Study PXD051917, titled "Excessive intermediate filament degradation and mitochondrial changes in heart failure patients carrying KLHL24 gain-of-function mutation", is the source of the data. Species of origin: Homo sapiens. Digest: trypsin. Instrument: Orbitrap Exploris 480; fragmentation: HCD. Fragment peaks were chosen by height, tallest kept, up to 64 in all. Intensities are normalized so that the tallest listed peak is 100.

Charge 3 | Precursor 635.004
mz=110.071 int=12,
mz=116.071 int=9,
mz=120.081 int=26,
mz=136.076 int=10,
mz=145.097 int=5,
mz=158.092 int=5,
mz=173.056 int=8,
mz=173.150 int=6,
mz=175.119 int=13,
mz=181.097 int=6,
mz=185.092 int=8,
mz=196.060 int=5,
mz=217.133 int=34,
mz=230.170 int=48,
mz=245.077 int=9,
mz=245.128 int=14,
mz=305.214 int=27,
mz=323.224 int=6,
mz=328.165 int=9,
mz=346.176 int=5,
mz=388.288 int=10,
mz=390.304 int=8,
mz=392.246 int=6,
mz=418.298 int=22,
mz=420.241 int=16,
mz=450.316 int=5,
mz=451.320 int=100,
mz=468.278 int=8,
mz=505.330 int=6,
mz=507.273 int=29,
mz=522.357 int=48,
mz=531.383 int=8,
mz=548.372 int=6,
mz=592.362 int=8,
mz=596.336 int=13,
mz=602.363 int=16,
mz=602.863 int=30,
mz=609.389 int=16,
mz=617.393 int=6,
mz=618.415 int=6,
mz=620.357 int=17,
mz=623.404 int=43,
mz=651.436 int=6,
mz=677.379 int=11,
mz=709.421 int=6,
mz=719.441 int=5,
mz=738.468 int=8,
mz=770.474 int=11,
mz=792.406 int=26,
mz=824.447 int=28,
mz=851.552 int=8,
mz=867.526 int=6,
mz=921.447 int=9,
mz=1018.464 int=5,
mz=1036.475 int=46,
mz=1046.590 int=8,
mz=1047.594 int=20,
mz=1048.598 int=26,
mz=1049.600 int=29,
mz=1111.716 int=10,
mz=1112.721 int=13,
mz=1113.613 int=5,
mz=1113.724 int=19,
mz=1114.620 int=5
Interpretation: (+304.21)-DSIGDEDPFTAK(+304.21)
Probability correct: 0.99
Modifications: a TMTpro tag on the N-terminus and a TMTpro tag on K12
Elemental formula: C71[13C]14H133N15[15N]4O29
Calculated monoisotopic mass: 1901.9868 Da
Cleavages seen: 11 of 11
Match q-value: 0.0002
Source protein: Intraflagellar transport protein 122 homolog (IFT122, Q9HBG6)
Fragment annotation:
  120.081 imm F
  173.056 internal GD
  217.133 internal PF-CO
  245.077 internal DE
  245.128 internal PF
  305.214 intact tag
  328.165 internal PFT-H2O
  346.176 internal PFT
  392.246 a1
  420.241 b1
  451.320 y1
  505.330 y2-NH3
  507.273 b2
  522.357 y2
  592.362 a3
  620.357 b3
  623.404 y3
  677.379 b4
  770.474 y4
  792.406 b5
  867.526 y5
  921.447 b6
  1018.464 b7-H2O
  1036.475 b7